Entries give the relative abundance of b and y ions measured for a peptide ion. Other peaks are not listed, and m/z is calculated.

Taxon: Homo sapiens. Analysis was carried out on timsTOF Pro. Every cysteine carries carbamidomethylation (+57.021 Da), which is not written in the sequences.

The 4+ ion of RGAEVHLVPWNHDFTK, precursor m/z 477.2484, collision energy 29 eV
• 248.1605;281 "y2"
• 285.1670;522 "b3"
• 325.6721;999 "b6++"
• 382.2141;537 "b7++"
• 414.2096;803 "b4"
• 431.7483;477 "b8++"
• 510.2558;307 "y4"
• 513.2780;366 "b5"
• 522.7485;462 "y8++"
• 647.3148;218 "y5"
• 650.3369;296 "b6"
• 697.3542;314 "y11++"
• 761.3577;407 "y6"
• 763.4210;141 "b7"
• 862.4894;507 "b8"
• 1044.4897;326 "y8"

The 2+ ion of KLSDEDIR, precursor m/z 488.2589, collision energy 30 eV
• 288.2030;390 "y2"
• 444.2453;542 "b4"
• 532.2725;398 "y4"
• 647.2995;38 "y5"
• 688.3148;224 "b6"
• 734.3315;292 "y6"
• 847.4156;999 "y7"

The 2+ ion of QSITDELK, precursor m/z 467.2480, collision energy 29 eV
• 504.2664;668 "y4"
• 605.3141;999 "y5"
• 674.2991;485 "b6"
• 718.3981;317 "y6"
• 805.4302;331 "y7"